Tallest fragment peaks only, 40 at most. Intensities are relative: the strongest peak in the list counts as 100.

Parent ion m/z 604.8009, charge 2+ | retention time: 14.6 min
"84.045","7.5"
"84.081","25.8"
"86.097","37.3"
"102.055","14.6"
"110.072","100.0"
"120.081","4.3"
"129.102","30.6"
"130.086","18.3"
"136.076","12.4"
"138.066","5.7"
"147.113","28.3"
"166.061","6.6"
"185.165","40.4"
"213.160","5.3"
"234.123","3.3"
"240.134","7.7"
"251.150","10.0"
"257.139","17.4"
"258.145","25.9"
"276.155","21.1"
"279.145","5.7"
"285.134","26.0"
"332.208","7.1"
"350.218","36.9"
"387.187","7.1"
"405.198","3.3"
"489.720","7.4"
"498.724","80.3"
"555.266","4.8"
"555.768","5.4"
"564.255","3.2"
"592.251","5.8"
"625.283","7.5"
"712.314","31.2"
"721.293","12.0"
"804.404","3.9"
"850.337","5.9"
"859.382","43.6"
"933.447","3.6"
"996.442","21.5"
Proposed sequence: VIHFSGYEEK (99%)
Mods: none
Calculated mass: 1207.5873 Da
Precursor error: -0.1 ppm
Explained intensity: 93%
Cleavages seen: 8 of 9
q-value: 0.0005
Residues the ladder does not order: G6-Y7
Fragment annotation: immonium E-H2O (84.045) | immonium K-NH3 (84.081) | immonium L/I (86.097) | immonium E (102.055) | immonium H (110.072) | immonium F (120.081) | y1-H2O (129.102) | y1-NH3 (130.086) | immonium Y (136.076) | y1 (147.113) | a2 (185.165) | b2 (213.160) | internal IH (251.150) | internal HF-CO (257.139) | y2-H2O (258.145) | y2 (276.155) | internal HF (285.134) | b3-H2O (332.208) | b3 (350.218) | y3-H2O (387.187) | y3 (405.198) | y8-H2O++ (489.720) | y8++ (498.724) | y9++ (555.266) | y9++ M+1 (555.768) | y5 (625.283) | y6 (712.314) | b7 (804.404) | y7 (859.382) | b8 (933.447) | y8 (996.442)

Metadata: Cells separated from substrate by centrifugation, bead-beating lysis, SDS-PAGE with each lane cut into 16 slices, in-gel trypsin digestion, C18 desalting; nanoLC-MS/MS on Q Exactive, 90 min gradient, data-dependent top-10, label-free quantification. Sample details: organism: SEM1b microbial consortium (Ruminiclostridium thermocellum, Coprothermobacter proteolyticus, Methanothermobacter thermautotrophicus and others); material: cells from culture; medium: spruce cellulose medium; time: 13 h. For digestion, trypsin was used. MS/MS on Q Exactive, fragmentation by HCD.